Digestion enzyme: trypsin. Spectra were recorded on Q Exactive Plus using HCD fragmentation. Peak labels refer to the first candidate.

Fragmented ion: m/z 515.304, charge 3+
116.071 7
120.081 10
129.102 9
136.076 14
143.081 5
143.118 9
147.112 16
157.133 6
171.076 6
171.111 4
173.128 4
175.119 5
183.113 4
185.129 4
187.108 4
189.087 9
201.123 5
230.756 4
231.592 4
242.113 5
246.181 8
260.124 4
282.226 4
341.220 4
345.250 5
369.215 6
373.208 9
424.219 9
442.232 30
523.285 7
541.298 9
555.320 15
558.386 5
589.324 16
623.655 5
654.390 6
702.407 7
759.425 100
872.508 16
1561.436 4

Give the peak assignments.
759.43	y7
147.11	y1
589.32	y5
872.51	y8
189.09	b2
129.10	y1-H2O
373.21	b4
143.12	int(LG-CO)
541.30	b6-H2O
246.18	y2
702.41	y6
171.08	b2-H2O
157.13	int(AL-CO)
345.25	y3
242.11	b3-H2O
201.12	int(SL)
187.11	int(VS)
260.12	b3
183.11	int(SL-H2O)
171.11	int(LG)
185.13	int(AL)
173.13	y3++

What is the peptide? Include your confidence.
- STALVSLLGLEDVVK (99%)